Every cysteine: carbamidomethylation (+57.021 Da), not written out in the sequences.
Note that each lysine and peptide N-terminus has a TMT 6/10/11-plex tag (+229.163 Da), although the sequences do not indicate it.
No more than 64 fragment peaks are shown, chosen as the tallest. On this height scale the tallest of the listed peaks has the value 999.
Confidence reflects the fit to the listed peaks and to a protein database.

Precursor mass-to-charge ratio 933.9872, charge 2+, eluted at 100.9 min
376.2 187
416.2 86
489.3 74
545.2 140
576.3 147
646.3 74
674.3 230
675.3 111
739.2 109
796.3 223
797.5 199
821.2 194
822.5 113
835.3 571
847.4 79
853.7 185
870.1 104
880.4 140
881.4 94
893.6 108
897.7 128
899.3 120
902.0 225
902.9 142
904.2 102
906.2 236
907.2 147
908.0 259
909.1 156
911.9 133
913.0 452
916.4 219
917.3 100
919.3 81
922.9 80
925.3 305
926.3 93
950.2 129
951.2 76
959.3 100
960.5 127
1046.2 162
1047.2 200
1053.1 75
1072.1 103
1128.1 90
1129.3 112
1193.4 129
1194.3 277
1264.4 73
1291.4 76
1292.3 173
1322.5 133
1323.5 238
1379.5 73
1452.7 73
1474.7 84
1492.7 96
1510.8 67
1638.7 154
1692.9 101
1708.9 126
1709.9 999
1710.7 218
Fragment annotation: 376.2 is y1, 489.3 is y2, 576.3 is y3, 739.2 is y4, 796.3 is y5, 959.3 is y6, 1046.2 is y7, 1193.4 is y8, 1322.5 is y9, 416.2 is b2, 545.2 is b3, 674.3 is b4, 821.2 is b5, 1128.1 is b8, 1291.4 is b9, 1053.1 is b7-H2O, 646.3 is a4, 675.3 is b4 isotope
Sequence: GEEEFSYGYSLK (confidence 90%)
Modifications: only the fixed ones; Elemental formula: C80[13C]8H129N15[15N]2O27; Calculated mass: 1865.9453 Da; Bond coverage: 10 of 11; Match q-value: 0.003; Protein match: Heterogeneous nuclear ribonucleoprotein U (HNRNPU, Q00839); Location: 373-384; Specificity: one end was not made by the enzyme; Order taken from the database: G1-E2

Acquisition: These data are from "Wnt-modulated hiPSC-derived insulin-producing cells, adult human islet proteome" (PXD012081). Species: Homo sapiens. Experimental condition: run type: fraction series; material: hiPSC-derived pancreatic endocrine cells and adult pancreatic islets (mixed in TMT pool); extract: basic pH reversed-phase peptide fraction. Proteolysis: trypsin. Instrument = Orbitrap Fusion; fragmentation = CID. MS2 resolution: low (0.5 m/z tolerance).